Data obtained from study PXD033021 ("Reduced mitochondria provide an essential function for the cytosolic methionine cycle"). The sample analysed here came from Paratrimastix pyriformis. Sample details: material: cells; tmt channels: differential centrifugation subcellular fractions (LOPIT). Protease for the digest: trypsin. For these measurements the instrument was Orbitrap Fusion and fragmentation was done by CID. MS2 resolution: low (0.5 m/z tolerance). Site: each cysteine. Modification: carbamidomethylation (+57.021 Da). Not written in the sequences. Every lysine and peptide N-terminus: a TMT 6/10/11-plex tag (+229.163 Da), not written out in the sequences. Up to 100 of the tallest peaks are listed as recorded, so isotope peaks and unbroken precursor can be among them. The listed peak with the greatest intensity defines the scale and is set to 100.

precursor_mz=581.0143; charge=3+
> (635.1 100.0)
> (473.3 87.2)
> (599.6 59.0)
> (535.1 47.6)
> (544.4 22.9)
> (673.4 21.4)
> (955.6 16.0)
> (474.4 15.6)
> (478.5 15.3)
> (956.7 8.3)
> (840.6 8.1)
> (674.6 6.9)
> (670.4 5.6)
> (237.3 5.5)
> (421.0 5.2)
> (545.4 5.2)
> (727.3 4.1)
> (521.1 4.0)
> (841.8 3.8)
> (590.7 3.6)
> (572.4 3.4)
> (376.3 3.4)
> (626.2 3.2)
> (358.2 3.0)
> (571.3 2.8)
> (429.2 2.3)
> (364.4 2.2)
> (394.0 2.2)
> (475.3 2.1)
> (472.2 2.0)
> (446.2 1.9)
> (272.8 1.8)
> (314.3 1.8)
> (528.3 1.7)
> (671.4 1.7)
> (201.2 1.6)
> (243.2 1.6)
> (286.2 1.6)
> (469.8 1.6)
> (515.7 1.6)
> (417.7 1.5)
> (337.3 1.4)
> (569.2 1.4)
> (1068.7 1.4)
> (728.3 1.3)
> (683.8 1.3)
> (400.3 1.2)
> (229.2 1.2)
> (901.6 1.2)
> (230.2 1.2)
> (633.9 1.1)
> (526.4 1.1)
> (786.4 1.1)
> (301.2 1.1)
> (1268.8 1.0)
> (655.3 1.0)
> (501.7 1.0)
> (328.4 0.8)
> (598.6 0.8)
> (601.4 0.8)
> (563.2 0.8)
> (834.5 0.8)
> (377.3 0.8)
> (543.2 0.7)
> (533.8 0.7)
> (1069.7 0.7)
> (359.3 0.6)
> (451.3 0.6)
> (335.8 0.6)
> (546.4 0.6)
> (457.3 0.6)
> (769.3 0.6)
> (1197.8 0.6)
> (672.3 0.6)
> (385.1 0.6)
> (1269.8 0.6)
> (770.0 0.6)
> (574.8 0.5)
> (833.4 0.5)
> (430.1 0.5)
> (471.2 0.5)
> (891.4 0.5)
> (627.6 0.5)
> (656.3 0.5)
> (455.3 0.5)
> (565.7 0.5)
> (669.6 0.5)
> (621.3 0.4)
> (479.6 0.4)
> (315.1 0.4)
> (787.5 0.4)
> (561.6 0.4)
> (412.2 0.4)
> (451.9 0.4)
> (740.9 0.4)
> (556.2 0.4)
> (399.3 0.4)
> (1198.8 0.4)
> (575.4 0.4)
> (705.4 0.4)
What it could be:
1. AVGNVGLDIEAPK - firm
Modifications: only the fixed ones
Theoretical neutral mass: 1740.0187 Da
Share of listed intensity explained: 84%
Cleavages seen: 9 of 12
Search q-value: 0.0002
Organism: Paratrimastix pyriformis
Neutral mass: 1740.021 Da
Marked peaks: 237.3 -> y2++, 358.2 -> y1-H2O, 359.3 -> y1-H2O isotope, 364.4 -> b6++, 376.3 -> y1, 377.3 -> y1 isotope, 394.0 -> y5++, 421.0 -> b7++, 429.2 -> a3, 473.3 -> y2, 474.4 -> y2 isotope, 478.5 -> b8++, 535.1 -> b9++, 544.4 -> y3, 545.4 -> y3 isotope, 571.3 -> b4, 599.6 -> b10++, 635.1 -> b11++, 670.4 -> b5, 671.4 -> b5 isotope, 673.4 -> y4, 727.3 -> b6, 728.3 -> b6 isotope, 840.6 -> b7, 955.6 -> b8, 956.7 -> b8 isotope